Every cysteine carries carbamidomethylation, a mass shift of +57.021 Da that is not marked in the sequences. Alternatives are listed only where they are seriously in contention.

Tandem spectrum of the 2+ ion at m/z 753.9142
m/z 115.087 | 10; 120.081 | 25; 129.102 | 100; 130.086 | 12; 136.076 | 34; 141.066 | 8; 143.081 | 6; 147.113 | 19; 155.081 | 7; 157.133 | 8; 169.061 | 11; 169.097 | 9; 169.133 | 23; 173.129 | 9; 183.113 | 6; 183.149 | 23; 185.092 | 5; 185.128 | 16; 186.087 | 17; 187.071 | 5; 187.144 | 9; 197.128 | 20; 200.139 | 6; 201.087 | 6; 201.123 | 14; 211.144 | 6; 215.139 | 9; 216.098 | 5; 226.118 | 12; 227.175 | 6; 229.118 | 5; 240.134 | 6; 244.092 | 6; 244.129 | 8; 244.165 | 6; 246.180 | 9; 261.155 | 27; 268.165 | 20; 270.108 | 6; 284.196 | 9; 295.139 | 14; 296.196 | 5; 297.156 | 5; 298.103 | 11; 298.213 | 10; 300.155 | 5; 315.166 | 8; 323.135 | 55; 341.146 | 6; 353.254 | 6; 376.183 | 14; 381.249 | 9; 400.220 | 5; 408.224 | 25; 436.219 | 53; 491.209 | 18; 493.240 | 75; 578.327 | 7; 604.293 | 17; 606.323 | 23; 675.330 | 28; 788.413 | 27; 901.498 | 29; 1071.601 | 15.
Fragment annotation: {"y1": 147.113, "y2": 261.155, "y3": 376.183, "y4": 491.209, "y5": 604.293, "y6": 675.330, "y7": 788.413, "y8": 901.498, "y10": 1071.601, "b3": 323.135, "b4": 436.219, "b5": 493.240, "b6": 606.323, "y1-H2O": 129.102, "y1-NH3": 130.086, "y2-NH3": 244.129, "a3": 295.139, "a4": 408.224, "a6": 578.327, "internal IA-CO": 157.133, "internal PL-CO": 183.149, "internal IA": 185.128, "internal LD-CO": 201.123, "internal PL": 211.144, "internal LI": 227.175, "internal LD": 229.118, "internal PLG": 268.165, "internal LGL": 284.196, "internal IIA": 298.213, "internal ALD": 300.155, "internal PLGL": 381.249}
Proposed peptide: (-17.03)-QNPLGLIIALDDNK (confident, 99%)
Mods: cyclisation to pyroglutamate on the N-terminus | Precursor mass error: +3.2 ppm | Backbone bonds with an ion: 11 of 13 | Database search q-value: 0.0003 | Precursor neutral mass: 1505.814 Da | Stretches of unproven order: Q1-P3

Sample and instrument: Digestion of the proteins employed trypsin. Run on Q Exactive, fragmented with HCD.